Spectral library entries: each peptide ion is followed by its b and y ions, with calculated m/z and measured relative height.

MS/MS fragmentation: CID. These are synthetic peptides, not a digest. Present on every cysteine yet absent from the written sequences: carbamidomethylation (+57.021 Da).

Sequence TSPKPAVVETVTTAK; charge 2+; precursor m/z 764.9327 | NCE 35
#1 319.198 / 2 y3
#2 414.235 / 1 b4
#3 420.245 / 2 y4
#4 519.314 / 1 y5
#5 558.319 / 5 y11(2+)
#6 620.361 / 3 y6
#7 622.366 / 3 y12(2+)
#8 670.893 / 66 y13(2+)
#9 681.393 / 2 b7
#10 714.409 / 4 y14(2+)
#11 749.404 / 6 y7
#12 848.472 / 8 y8
#13 909.504 / 2 b9
#14 947.541 / 5 y9
#15 1018.578 / 3 y10
#16 1109.620 / 2 b11
#17 1115.631 / 100 y11
#18 1243.726 / 2 y12
#19 1340.778 / 3 y13
#20 1382.753 / 2 b14

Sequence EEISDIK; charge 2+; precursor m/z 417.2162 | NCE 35
#1 147.113 / 7 y1
#2 259.092 / 3 b2
#3 260.197 / 23 y2
#4 288.174 / 12 y5(2+)
#5 372.177 / 2 b3
#6 375.224 / 21 y3
#7 462.256 / 100 y4
#8 574.235 / 11 b5
#9 575.340 / 25 y5
#10 687.320 / 6 b6

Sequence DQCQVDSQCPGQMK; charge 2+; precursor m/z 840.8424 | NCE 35
#1 278.153 / 6 y2
#2 404.123 / 7 b3
#3 406.212 / 3 y3
#4 463.233 / 3 y4
#5 532.182 / 10 b4
#6 560.286 / 100 y5
#7 631.250 / 37 b5
#8 719.300 / 44 y12(2+)
#9 720.317 / 55 y6
#10 746.277 / 18 b6
#11 783.329 / 6 y13(2+)
#12 833.309 / 1 b7
#13 848.375 / 3 y7
#14 935.407 / 32 y8
#15 961.368 / 26 b8
#16 1050.434 / 78 y9
#17 1121.399 / 61 b9
#18 1149.503 / 26 y10
#19 1218.451 / 1 b10
#20 1275.473 / 2 b11
#21 1277.561 / 11 y11
#22 1403.531 / 17 b12
#23 1437.592 / 4 y12
#24 1534.572 / 11 b13